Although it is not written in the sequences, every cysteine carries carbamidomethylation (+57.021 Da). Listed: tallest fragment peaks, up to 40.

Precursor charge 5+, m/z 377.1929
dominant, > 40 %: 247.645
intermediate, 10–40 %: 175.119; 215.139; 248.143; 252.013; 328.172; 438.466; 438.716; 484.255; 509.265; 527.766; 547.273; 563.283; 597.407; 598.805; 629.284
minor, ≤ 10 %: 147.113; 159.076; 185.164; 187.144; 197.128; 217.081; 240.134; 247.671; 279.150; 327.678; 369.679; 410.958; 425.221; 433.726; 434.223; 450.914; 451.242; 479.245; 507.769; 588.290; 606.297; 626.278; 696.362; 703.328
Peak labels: 159.076 -> internal AS | 175.119 -> y1 | 215.139 -> a2 | 247.645 -> y3++ | 369.679 -> y5++ | 433.726 -> y6++ | 484.255 -> y7++ | 527.766 -> y8++ | 547.273 -> y14+++ | 563.283 -> y9++ | 598.805 -> y10++
Possible sequences:
#1 LEDAEKAASTKEDYRR, confident
Mods: none | Molecular formula: C78H128N24O30 | Precursor error: +2.8 ppm | Share of listed intensity explained: 47% | Neutral mass: 1880.928 Da

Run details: The sample under study is from Homo sapiens. Protein interactome samples (immunoprecipitation and other strategies) from HEK293T cells, digested and analysed by LC-MS/MS on a Q Exactive. Sample details: strain: HEK293T; material: cells. Peptides were generated by digestion with trypsin. Dissociation method: HCD.